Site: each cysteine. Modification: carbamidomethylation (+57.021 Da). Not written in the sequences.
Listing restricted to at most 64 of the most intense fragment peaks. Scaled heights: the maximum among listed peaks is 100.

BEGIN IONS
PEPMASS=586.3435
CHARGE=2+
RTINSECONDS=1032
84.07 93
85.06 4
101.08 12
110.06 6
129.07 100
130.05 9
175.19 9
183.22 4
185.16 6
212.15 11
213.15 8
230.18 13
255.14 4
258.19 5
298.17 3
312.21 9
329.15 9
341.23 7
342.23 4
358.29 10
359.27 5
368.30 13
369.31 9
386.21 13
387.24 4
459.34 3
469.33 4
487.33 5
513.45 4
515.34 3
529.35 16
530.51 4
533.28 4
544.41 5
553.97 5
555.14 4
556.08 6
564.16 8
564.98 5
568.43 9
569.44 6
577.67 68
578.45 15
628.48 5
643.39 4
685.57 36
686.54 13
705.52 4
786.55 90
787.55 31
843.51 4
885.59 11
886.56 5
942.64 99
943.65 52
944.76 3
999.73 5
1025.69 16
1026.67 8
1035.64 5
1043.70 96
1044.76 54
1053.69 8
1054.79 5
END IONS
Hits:
1) KTGVTGVTVGPR, probability 99%
Modifications: none; Calculated monoisotopic mass: 1170.6721 Da; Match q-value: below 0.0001; Protein: Micronemal protein 4 (MIC4, Q9XZH7); Organism: Toxoplasma gondii; Neutral mass: 1170.672 Da; Residues the ladder does not order: T8-V9, G10-P11
Fragment ions: 175.19 -> y1 | 329.15 -> y3 | 529.35 -> y5 | 628.48 -> y6 | 685.57 -> y7 | 786.55 -> y8 | 885.59 -> y9 | 942.64 -> y10 | 1043.70 -> y11 | 230.18 -> b2 | 386.21 -> b4 | 487.33 -> b5 | 544.41 -> b6 | 643.39 -> b7 | 843.51 -> b9 | 255.14 -> y2-NH3 | 312.21 -> y3-NH3 | 1025.69 -> y11-H2O | 212.15 -> b2-H2O | 368.30 -> b4-H2O | 469.33 -> b5-H2O | 101.08 -> a1 | 358.29 -> a4 | 459.34 -> a5 | 577.67 -> prec-H2O 2+ | 387.24 -> b4 13C | 530.51 -> y5 13C | 686.54 -> y7 13C | 787.55 -> y8 13C | 886.56 -> y9 13C | 943.65 -> y10 13C | 1044.76 -> y11 13C

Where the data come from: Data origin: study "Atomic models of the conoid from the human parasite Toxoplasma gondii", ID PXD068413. The sample is from Toxoplasma gondii. The protease used was trypsin. MS instrument: Orbitrap Eclipse. Low-resolution MS/MS; allow 0.5 m/z on fragment masses.